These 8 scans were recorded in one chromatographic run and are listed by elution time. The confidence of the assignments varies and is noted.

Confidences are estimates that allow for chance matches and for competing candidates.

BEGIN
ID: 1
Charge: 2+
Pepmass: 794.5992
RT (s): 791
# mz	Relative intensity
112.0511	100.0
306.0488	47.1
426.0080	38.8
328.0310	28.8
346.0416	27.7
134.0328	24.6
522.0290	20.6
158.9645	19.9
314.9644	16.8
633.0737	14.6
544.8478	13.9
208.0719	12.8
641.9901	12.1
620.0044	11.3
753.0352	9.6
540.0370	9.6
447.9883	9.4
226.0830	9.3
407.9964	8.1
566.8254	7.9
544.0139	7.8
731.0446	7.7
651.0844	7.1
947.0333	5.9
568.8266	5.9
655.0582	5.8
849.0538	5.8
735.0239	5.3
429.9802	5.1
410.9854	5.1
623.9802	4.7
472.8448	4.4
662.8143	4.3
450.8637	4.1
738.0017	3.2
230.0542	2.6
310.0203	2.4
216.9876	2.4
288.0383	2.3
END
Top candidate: not identified

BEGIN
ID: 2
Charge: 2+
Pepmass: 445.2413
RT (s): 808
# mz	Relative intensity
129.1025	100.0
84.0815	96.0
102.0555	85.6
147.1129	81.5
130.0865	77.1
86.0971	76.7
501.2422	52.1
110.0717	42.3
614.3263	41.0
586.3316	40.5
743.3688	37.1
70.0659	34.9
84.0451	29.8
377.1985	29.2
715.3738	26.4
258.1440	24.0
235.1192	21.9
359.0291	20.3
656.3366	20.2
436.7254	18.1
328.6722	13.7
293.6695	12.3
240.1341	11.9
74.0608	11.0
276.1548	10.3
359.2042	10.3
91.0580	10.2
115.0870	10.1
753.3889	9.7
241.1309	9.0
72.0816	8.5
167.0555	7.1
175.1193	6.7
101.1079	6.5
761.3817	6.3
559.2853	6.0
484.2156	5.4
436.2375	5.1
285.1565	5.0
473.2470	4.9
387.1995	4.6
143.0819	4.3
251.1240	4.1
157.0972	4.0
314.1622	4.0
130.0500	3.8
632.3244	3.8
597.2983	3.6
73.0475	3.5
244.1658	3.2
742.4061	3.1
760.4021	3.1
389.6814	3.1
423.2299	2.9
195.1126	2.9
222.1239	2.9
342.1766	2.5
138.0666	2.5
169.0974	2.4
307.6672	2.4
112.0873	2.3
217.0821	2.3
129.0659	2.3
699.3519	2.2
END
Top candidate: TRENLEK (secure, 98%)
Annotation: 147.1129: y1 +K; 276.1548: y2 +E; 632.3244: y5 +ENL; 387.1995: b3 +TRE; 501.2422: b4 +N; 251.1240: b4^2; 614.3263: b5 +L; 307.6672: b5^2; 743.3688: b6 +E; 129.1025: y1-18; 130.0865: y1-17; 258.1440: y2-18; 241.1309: b2-17; 484.2156: b4-17; 597.2983: b5-17; 74.0608: a1; 359.2042: a3; 473.2470: a4; 586.3316: a5; 715.3738: a6; 436.2375: parent-18^2; 436.7254: parent-17^2; 84.0451: E-18 immonium; 84.0815: K-17 immonium; 86.0971: L/I immonium; 101.1079: K immonium; 102.0555: E immonium; 112.0873: R-17 immonium

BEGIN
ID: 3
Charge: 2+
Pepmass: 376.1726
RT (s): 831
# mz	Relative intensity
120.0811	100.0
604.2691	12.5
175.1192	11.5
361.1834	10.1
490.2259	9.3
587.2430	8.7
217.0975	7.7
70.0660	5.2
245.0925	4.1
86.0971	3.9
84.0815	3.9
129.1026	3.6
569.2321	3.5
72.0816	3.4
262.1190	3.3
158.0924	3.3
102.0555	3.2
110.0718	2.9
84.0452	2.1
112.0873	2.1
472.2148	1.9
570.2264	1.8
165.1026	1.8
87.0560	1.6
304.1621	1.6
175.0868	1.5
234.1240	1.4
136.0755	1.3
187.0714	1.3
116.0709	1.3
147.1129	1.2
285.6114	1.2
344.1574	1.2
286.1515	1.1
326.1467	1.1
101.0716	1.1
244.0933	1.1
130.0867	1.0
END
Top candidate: GADFGER (probable, 85%)
Annotation: 175.1192: y1 +R; 304.1621: y2 +E; 361.1834: y3 +G; 244.0933: b3 +GAD; 158.0924: y1-17; 286.1515: y2-18; 344.1574: y3-17; 101.0716: a2; 187.0714: internal-AD; 84.0452: E-18 immonium; 102.0555: E immonium; 112.0873: R-17 immonium; 120.0811: F immonium

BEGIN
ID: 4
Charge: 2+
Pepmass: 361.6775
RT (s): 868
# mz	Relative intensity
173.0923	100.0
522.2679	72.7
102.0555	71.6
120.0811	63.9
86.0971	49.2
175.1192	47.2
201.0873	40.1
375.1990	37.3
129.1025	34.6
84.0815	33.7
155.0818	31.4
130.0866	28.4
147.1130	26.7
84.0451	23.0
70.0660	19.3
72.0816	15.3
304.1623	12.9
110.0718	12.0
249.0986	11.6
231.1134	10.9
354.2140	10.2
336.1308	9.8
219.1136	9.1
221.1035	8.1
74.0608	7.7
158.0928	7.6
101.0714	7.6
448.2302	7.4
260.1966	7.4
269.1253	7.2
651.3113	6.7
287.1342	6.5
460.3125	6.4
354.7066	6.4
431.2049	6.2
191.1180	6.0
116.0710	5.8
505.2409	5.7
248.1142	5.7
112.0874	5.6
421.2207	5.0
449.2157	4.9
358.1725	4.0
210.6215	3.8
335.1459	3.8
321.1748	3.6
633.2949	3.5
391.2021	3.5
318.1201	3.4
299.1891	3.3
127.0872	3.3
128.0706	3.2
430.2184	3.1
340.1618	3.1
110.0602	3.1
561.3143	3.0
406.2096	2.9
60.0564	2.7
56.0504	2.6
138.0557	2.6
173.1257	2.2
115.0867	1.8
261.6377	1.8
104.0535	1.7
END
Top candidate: unassigned

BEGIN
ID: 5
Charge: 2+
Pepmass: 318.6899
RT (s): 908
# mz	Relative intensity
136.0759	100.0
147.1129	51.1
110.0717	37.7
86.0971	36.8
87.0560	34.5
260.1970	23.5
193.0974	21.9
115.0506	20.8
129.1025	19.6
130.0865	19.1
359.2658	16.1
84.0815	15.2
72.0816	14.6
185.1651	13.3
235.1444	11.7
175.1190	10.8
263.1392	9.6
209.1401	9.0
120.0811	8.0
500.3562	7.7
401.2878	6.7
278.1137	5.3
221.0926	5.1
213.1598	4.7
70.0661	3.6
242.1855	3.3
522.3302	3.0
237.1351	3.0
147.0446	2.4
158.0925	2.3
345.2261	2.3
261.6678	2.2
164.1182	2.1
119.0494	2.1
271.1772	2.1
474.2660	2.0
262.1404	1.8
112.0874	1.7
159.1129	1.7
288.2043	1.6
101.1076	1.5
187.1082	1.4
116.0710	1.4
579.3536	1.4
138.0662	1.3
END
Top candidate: none found

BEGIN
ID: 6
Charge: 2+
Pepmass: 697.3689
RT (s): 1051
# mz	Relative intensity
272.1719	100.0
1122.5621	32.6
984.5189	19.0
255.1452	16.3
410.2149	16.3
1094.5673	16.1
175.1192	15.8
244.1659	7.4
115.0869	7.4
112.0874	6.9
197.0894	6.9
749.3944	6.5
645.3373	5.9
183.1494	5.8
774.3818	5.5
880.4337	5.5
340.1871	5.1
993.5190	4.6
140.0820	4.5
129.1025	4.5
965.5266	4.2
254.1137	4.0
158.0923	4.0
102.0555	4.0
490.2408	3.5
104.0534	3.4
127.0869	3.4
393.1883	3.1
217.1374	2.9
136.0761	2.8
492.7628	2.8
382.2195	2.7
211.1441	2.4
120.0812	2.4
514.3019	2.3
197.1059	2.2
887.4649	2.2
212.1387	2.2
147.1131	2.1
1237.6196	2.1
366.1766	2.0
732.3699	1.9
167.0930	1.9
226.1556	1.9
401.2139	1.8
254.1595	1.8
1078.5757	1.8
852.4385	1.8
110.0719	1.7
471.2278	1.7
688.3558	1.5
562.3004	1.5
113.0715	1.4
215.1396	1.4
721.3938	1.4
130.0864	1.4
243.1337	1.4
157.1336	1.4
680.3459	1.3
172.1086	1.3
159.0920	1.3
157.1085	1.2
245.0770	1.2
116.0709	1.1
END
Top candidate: unidentified

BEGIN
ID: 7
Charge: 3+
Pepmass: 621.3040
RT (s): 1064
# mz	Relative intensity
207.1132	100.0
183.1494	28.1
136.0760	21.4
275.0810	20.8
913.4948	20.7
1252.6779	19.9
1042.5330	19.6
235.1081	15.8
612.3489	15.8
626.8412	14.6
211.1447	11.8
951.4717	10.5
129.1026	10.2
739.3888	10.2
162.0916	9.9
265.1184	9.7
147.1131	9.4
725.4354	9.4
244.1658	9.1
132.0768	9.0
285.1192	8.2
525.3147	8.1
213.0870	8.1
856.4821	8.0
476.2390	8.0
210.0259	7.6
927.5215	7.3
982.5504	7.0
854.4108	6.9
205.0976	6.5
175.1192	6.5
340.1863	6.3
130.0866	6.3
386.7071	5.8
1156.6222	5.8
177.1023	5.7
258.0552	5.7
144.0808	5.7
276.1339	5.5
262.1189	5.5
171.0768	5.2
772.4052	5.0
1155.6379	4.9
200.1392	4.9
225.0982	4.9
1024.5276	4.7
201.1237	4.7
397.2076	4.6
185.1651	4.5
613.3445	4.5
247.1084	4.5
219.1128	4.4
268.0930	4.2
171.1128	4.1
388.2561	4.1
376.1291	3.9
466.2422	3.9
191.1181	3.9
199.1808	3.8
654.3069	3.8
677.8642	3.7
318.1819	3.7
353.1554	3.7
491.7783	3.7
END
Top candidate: unassigned

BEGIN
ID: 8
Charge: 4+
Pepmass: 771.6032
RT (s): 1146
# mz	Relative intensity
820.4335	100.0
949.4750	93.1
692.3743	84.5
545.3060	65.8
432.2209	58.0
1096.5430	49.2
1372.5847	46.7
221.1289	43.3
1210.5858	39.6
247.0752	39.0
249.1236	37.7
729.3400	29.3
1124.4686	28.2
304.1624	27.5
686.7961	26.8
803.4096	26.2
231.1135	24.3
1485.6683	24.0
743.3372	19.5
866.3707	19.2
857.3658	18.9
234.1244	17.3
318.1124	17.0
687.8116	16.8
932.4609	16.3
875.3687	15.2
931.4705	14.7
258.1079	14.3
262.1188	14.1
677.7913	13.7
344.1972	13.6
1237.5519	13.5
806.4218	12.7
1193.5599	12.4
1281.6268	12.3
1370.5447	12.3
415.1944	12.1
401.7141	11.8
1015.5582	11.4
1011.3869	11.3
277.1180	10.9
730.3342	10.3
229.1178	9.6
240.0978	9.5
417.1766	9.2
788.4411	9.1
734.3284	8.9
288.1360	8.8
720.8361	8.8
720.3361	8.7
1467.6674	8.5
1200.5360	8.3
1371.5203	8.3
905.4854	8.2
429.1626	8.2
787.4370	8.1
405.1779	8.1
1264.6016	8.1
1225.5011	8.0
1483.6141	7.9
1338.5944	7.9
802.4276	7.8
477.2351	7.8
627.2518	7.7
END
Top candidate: FTLDC[Carbamidomethyl]THPVEDGIMDAANFEQFLQER (secure, 99%)
Annotation: 304.1624: y2 +ER; 432.2209: y3 +Q; 545.3060: y4 +L; 692.3743: y5 +F; 820.4335: y6 +Q; 949.4750: y7 +E; 1096.5430: y8 +F; 1210.5858: y9 +N; 1281.6268: y10 +A; 249.1236: b2 +FT; 477.2351: b4 +LD; 875.3687: b7 +C[Carbamidomethyl]TH; 1200.5360: b10 +PVE; 1372.5847: b12 +DG; 686.7961: b12^2; 1485.6683: b13 +I; 743.3372: b13^2; 866.3707: b15^2 +MD; 415.1944: y3-17; 802.4276: y6-18; 803.4096: y6-17; 401.7141: y6-18^2; 931.4705: y7-18; 1193.5599: y9-17; 1264.6016: y10-17; 231.1135: b2-18; 344.1972: b3-18; 857.3658: b7-18; 677.7913: b12-18^2; 734.3284: b13-18^2; 221.1289: a2; 229.1178: internal-LD; 234.1244: internal-NF-28; 240.0978: internal-EQ-18; 247.0752: internal-MD; 258.1079: internal-EQ; 262.1188: internal-NF; 277.1180: internal-FE; 318.1124: internal-MDA; 405.1779: internal-FEQ

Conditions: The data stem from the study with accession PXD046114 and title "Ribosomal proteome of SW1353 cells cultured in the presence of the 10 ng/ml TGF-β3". Sample: Homo sapiens. Cycloheximide-stalled cytoplasmic extracts; ribosomes pelleted through sucrose cushion; RapiGest, DTT/iodoacetamide, trypsin/Lys-C digestion; 500 ng on nano-LC (30 min gradient) with Q Exactive HF, data-dependent label-free quantification. Experimental condition: strain: SW1353; material: isolated ribosomes (cytoplasmic fraction); treatment: control (medium refresh); time: 3 days; medium: DMEM high glucose with 10% fetal calf serum; extract: sucrose cushion ribosome pellet. Enzymatic digestion was performed using trypsin. The measurements were made on Q Exactive HF.